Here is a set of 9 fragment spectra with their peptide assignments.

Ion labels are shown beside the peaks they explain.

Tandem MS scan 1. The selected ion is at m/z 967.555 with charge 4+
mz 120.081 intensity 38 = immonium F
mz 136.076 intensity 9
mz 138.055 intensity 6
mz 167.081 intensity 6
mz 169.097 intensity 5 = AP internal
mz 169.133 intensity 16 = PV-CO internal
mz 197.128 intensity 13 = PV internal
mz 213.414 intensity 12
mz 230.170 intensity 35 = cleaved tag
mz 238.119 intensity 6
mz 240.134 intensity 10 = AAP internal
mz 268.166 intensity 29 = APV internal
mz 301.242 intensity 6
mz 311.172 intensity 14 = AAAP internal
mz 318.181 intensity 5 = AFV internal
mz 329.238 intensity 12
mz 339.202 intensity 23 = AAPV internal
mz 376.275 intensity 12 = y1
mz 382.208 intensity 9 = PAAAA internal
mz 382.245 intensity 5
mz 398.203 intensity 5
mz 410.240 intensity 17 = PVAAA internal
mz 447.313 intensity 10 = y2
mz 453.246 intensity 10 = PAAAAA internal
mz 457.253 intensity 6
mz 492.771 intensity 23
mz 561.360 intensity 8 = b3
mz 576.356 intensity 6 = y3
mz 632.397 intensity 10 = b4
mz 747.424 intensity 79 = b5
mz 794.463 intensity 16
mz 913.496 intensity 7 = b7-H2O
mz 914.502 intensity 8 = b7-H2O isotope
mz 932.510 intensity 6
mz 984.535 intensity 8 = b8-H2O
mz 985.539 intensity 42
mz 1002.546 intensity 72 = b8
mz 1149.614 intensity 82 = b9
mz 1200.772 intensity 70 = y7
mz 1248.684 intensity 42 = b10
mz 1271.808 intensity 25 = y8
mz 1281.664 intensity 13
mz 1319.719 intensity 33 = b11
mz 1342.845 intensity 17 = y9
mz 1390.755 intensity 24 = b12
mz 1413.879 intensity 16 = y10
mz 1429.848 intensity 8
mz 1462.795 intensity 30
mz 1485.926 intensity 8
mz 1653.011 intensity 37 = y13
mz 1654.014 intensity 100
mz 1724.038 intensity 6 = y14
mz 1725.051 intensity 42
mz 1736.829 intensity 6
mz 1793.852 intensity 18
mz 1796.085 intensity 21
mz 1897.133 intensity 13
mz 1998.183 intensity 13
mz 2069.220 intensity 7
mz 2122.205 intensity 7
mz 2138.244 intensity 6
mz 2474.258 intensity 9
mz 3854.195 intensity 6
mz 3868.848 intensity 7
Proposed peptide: [TMT6plex]-AFLADPSAFVAAAPVAAATTAAPAAAAAPAK[TMT6plex]VEAK[TMT6plex]
Est. probability: 99%
Explained intensity: 63%

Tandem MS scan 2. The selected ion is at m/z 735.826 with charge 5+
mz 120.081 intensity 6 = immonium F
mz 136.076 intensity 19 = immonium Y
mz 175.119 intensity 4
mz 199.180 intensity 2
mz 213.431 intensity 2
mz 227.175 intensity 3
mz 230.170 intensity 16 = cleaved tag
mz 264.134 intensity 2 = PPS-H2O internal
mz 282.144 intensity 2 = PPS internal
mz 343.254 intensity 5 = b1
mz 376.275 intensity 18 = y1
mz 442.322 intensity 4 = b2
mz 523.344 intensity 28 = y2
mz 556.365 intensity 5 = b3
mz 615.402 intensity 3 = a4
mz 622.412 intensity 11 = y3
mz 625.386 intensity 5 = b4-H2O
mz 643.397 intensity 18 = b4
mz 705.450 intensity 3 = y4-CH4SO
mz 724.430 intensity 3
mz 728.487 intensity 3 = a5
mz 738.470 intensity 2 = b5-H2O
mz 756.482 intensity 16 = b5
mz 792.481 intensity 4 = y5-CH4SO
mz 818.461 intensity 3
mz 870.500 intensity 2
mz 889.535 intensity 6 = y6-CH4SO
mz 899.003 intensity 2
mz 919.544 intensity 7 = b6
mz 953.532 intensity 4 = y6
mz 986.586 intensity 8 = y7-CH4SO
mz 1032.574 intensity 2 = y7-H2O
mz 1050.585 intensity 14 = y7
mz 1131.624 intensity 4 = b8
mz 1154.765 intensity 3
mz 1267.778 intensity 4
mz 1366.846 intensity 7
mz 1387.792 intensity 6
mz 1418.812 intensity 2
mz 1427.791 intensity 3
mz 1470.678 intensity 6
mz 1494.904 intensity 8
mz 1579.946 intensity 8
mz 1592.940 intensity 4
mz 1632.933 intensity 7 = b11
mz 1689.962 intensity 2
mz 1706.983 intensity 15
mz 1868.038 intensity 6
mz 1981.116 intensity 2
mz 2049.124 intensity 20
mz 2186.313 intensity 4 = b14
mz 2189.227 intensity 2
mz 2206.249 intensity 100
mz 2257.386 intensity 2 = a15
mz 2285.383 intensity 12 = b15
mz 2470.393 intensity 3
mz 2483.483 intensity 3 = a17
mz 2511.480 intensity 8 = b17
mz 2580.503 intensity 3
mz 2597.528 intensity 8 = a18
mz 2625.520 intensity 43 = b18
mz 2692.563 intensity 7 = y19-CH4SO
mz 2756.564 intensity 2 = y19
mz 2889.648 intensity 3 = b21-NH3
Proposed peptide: [TMT6plex]-LVNSLYPDGSK[TMT6plex]PVK[TMT6plex]VPENPPSM[Oxidation]VFK[TMT6plex]
Est. probability: 99%
Explained intensity: 58%

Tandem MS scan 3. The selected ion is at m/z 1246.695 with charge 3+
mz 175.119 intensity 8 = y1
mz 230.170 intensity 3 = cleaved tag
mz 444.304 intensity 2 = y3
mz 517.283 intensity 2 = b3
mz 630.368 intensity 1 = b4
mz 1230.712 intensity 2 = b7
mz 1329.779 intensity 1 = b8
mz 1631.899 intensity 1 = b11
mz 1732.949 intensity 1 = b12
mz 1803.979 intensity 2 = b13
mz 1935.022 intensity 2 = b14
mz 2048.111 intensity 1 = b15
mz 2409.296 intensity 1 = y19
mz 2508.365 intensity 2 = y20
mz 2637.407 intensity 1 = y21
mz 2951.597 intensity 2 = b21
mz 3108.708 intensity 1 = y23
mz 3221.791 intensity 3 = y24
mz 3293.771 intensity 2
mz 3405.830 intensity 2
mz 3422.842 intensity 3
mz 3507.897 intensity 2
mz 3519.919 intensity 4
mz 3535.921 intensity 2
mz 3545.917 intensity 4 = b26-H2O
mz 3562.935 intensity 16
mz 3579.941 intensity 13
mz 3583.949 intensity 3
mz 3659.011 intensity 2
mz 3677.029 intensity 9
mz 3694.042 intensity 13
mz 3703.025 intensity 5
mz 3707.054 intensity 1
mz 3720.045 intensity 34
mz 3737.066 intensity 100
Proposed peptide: [TMT6plex]-SAELNK[TMT6plex]EVSTNTAMIQTSK[TMT6plex]TEITELRR
Est. probability: 90%
Explained intensity: 16%

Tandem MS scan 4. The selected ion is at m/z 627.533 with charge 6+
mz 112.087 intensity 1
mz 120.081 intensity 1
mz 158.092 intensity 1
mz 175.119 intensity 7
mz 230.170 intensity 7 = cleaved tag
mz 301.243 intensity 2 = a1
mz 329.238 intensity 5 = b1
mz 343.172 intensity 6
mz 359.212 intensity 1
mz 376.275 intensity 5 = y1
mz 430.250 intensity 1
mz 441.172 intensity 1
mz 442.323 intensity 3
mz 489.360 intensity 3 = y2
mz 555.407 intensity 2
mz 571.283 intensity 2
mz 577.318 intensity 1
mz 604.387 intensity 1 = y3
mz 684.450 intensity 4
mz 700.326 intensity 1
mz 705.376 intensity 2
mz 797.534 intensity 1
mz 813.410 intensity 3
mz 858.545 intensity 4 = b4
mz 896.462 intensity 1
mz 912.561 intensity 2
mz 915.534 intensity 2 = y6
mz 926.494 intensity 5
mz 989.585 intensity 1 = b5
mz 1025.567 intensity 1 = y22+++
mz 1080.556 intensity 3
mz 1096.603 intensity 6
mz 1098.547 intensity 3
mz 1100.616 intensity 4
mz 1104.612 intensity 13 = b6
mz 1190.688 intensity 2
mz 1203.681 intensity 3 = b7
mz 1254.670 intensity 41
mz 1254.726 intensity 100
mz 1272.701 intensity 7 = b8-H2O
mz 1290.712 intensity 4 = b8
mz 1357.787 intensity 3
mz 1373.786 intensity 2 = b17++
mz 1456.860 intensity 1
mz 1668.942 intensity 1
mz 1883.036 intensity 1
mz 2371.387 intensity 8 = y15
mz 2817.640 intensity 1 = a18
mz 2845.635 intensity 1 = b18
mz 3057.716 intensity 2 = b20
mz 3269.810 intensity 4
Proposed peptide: [TMT6plex]-VK[TMT6plex]GDMDVSVPK[TMT6plex]VEGEMK[TMT6plex]VPDVDIK[TMT6plex]
Est. probability: 99%
Explained intensity: 25%

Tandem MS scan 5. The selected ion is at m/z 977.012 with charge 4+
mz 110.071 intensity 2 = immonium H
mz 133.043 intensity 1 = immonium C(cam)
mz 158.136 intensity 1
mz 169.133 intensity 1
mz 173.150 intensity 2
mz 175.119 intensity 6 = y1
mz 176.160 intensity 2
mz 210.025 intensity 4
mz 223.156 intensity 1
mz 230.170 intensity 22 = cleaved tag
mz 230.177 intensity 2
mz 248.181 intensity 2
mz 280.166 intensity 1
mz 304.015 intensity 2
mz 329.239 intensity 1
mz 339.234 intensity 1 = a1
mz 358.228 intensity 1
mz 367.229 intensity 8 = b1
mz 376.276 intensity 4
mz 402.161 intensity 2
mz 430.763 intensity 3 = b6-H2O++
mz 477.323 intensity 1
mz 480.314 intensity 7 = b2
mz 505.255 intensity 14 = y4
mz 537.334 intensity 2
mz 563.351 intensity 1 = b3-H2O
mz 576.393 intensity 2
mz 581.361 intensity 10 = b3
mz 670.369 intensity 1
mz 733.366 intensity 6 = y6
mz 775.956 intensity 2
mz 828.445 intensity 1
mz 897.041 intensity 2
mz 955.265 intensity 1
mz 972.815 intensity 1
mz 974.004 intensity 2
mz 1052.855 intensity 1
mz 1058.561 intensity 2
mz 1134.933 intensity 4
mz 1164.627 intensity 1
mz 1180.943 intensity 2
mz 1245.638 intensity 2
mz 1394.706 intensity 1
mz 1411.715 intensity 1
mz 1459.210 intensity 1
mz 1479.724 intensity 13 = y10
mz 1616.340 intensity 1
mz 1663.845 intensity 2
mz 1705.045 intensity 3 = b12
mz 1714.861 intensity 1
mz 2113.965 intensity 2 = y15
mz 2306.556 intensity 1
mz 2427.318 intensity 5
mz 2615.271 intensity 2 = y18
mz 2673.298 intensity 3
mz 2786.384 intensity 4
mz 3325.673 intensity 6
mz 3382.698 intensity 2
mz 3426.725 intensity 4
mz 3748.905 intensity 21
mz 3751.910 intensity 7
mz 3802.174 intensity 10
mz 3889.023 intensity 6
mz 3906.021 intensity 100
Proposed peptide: [TMT6plex]-HLTPVTLELGGK[TMT6plex]SPC[Carbamidomethyl]YVDK[TMT6plex]NC[Carbamidomethyl]DLDVAC[Carbamidomethyl]R
Est. probability: 90%
Explained intensity: 31%

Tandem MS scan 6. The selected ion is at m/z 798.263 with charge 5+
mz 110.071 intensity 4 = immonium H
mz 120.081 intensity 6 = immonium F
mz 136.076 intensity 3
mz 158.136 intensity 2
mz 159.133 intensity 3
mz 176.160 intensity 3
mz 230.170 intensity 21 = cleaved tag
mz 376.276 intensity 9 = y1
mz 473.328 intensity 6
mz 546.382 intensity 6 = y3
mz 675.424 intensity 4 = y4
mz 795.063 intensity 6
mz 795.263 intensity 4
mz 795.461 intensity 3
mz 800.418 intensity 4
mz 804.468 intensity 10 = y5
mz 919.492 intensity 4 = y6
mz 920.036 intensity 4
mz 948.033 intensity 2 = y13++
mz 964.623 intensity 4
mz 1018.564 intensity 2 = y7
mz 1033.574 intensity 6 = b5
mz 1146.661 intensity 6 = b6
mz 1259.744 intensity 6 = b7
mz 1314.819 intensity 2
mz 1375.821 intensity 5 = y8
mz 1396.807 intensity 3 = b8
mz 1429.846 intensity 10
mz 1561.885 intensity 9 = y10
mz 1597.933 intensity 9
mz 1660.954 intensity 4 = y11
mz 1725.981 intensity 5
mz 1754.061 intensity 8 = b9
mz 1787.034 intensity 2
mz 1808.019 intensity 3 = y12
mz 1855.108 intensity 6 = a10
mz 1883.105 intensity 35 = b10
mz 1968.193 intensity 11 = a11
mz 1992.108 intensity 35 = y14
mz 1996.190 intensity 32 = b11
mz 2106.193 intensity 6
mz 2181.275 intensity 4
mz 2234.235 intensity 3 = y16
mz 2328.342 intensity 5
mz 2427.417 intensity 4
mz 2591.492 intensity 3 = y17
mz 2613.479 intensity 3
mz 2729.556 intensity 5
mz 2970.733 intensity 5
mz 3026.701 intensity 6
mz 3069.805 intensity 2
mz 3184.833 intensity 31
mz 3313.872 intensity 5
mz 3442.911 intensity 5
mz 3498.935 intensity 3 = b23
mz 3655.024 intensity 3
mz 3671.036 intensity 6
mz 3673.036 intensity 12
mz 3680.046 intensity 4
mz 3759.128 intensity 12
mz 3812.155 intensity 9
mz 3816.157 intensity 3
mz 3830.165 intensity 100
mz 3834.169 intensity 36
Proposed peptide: [TMT6plex]-GEMK[TMT6plex]ELLHK[TMT6plex]ELPSFVGEK[TMT6plex]VDEEGLK[TMT6plex]
Est. probability: 99%
Explained intensity: 42%

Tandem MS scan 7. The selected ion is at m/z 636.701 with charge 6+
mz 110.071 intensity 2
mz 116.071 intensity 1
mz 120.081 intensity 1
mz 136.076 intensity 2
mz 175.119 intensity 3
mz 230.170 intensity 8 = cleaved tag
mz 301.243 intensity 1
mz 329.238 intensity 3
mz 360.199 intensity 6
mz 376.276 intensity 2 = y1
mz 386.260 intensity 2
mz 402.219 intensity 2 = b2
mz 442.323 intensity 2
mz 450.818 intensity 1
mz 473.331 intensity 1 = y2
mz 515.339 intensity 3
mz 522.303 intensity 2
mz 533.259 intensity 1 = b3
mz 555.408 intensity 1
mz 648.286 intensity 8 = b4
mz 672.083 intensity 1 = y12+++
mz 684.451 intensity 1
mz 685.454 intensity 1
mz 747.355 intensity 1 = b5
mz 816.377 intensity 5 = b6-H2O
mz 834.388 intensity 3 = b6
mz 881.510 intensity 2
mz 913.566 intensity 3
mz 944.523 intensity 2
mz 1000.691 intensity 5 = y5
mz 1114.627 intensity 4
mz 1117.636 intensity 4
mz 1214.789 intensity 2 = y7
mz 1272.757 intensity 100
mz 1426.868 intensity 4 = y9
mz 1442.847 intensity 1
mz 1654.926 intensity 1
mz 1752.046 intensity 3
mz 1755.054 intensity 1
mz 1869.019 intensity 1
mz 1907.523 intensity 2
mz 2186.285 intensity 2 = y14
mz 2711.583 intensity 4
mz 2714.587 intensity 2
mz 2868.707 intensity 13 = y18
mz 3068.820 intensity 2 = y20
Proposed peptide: [TMT6plex]-GDMDVSLPK[TMT6plex]VEGDMK[TMT6plex]VPDVDIK[TMT6plex]GPK[TMT6plex]
Est. probability: 99%
Explained intensity: 26%

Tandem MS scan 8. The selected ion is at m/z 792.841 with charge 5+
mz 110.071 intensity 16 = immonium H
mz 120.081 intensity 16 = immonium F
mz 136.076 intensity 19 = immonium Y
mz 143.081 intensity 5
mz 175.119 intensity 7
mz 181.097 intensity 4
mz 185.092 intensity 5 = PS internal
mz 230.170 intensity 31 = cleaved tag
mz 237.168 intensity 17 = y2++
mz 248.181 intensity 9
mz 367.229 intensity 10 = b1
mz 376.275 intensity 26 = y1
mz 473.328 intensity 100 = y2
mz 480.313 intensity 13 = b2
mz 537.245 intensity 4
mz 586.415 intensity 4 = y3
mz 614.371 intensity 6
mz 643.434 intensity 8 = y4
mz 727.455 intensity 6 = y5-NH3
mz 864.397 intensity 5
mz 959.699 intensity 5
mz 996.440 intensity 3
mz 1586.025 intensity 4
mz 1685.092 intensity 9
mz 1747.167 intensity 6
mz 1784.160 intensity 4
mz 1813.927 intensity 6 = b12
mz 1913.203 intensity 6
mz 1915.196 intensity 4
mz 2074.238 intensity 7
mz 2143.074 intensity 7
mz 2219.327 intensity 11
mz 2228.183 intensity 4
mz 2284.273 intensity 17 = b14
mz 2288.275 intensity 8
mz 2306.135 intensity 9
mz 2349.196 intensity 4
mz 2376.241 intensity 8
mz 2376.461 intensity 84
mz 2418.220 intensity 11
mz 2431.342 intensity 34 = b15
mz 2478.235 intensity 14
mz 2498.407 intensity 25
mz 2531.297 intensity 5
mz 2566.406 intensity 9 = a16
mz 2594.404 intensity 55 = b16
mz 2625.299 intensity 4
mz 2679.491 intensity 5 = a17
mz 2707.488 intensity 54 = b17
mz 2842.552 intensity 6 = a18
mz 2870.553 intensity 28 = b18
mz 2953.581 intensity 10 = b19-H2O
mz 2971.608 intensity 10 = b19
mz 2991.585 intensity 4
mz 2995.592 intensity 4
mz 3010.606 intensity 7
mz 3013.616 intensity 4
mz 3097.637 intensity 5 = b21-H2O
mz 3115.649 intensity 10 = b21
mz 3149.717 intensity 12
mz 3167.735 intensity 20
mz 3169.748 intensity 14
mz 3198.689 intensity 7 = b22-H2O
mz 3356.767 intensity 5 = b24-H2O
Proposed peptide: [TMT6plex]-HLPSC[Carbamidomethyl]PDK[TMT6plex]GFTDK[TMT6plex]LFYIYTSGTTGLPK[TMT6plex]
Est. probability: 99%
Explained intensity: 61%

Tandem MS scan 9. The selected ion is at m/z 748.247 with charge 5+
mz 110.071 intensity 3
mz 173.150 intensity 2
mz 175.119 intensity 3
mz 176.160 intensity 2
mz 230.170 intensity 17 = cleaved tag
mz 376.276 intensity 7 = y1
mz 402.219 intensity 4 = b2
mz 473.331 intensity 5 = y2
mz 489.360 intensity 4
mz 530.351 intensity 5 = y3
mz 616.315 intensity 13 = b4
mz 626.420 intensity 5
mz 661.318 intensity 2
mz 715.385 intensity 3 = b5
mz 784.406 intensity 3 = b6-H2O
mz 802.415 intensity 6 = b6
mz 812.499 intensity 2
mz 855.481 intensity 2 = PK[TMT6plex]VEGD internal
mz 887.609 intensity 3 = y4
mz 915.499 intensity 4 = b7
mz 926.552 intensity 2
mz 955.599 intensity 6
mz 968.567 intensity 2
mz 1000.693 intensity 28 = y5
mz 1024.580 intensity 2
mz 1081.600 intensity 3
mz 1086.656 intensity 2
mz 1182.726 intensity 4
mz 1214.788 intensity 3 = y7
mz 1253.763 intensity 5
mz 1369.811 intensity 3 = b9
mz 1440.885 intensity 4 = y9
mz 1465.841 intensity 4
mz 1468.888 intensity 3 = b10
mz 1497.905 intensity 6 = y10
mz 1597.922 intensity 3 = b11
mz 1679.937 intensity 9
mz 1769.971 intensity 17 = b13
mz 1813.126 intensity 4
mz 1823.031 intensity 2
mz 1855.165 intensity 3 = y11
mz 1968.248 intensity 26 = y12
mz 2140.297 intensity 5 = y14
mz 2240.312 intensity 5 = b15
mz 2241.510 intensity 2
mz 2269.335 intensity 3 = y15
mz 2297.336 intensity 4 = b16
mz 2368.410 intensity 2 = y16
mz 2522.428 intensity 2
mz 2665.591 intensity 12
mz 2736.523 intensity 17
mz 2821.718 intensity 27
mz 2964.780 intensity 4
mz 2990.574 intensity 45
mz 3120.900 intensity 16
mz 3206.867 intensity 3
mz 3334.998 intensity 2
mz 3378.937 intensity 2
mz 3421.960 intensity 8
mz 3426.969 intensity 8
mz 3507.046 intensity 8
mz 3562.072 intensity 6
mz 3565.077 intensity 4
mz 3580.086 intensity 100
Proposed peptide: [TMT6plex]-GDVDVSLPK[TMT6plex]VEGDLK[TMT6plex]GPEVDIK[TMT6plex]GPK[TMT6plex]
Est. probability: 99%
Explained intensity: 36%

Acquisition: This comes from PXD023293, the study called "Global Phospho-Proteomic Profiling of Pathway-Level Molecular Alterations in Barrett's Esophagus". Material from Homo sapiens was analysed. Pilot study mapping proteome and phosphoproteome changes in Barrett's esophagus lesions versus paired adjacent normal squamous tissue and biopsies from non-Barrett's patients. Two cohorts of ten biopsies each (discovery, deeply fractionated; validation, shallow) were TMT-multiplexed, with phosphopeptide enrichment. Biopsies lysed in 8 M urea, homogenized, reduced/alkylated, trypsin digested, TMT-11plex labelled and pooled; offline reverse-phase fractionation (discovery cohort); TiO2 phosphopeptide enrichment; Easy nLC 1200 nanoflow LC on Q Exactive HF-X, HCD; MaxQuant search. The proteins underwent trypsin digestion. Instrument | Q Exactive HF-X. Charge deconvolution was applied to those fragments whose charge was readable.